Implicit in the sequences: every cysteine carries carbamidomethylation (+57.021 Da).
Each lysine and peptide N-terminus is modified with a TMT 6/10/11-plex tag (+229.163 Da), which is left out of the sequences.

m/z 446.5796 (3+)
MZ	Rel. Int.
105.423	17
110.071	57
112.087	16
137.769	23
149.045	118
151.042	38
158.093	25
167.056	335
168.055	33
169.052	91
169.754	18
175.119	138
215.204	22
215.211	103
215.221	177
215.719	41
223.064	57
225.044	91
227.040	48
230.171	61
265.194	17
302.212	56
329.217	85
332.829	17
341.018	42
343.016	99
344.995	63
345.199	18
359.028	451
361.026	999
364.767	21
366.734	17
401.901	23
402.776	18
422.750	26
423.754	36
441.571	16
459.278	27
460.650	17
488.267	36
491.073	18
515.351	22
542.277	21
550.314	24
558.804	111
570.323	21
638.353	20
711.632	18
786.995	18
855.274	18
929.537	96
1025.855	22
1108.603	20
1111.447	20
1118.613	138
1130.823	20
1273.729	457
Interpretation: DM[+15.9949]NEAKR
Reliability: highly likely
Modified residues: oxidation on M2 | Calculated mass: 1336.7175 Da | Intensity explained: 12% | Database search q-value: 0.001 | Protein's organism: Homo sapiens | Observed mass: 1336.717 Da
Fragment matches: y1 (175.119), y3^2 (302.212), y4^2 (366.734), y5^2 (423.754), b1 (345.199), y1-NH3 (158.093), y2-NH3 (515.351), y6-CH4SO (929.537), y6-H2O^2 (488.267), b3-CH4SO (542.277), imm(R-NH3) (112.087), tag ion (230.171)

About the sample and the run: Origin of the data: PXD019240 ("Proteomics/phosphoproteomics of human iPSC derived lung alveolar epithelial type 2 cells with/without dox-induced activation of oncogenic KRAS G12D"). Species sampled: Homo sapiens. Conditions of this sample: strain: iPSC line with NKX2-1 GFP and SFTPC tdTomato reporters; material: iPSC-derived alveolar epithelial type 2 cells; genotype: doxycycline-inducible KRAS G12D in AAVS1; extract: whole proteome; tmt mix: doxycycline vs vehicle. Digestion was done with trypsin. Acquisition was done on Q Exactive HF-X. The peak lists were processed by MaxQuant, which moves fragments of known charge to their 1+ m/z.